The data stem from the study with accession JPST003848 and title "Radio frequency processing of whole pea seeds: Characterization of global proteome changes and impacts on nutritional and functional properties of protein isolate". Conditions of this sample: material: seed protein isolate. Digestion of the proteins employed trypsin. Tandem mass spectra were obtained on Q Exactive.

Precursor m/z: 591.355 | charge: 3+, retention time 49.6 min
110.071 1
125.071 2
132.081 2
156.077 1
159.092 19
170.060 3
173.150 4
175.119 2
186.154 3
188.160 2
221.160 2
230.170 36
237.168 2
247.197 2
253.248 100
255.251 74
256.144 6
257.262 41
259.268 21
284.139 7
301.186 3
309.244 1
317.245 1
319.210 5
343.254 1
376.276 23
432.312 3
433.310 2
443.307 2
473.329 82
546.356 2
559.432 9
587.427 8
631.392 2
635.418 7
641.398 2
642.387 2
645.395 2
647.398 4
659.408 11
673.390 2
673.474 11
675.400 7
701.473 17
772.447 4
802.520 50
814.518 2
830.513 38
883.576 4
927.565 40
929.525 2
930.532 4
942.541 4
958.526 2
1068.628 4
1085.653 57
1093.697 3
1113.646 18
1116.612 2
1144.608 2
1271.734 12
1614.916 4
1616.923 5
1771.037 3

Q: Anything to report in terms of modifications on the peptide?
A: Yes. Modification list: a TMT 6/10/11-plex tag on the N-terminus, a TMT 6/10/11-plex tag on K1 and a TMT 6/10/11-plex tag on K8.

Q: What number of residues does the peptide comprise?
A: A total of 8 residues.

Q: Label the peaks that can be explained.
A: 376.276: y1; 473.329: y2; 237.168: y2²⁺; 659.408: y3; 942.541: y5; 587.427: b1; 701.473: b2; 830.513: b3; 927.565: b4; 1113.646: b5; 641.398: y3-H2O; 642.387: y3-NH3; 559.432: a1; 673.474: a2; 802.520: a3; 1085.653: a5; 256.144: int(PW-CO); 284.139: int(PW); 159.092: immonium W; 230.170: intact tag

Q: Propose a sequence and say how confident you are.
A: [TMT6plex]-K[TMT6plex]NEPWWPK[TMT6plex]
Match probability: 99%

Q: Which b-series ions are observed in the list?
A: b1, b2, b3, b4 and b5.

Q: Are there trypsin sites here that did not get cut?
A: 1, after K1.

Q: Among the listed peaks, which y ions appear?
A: y1, y2, y3 and y5.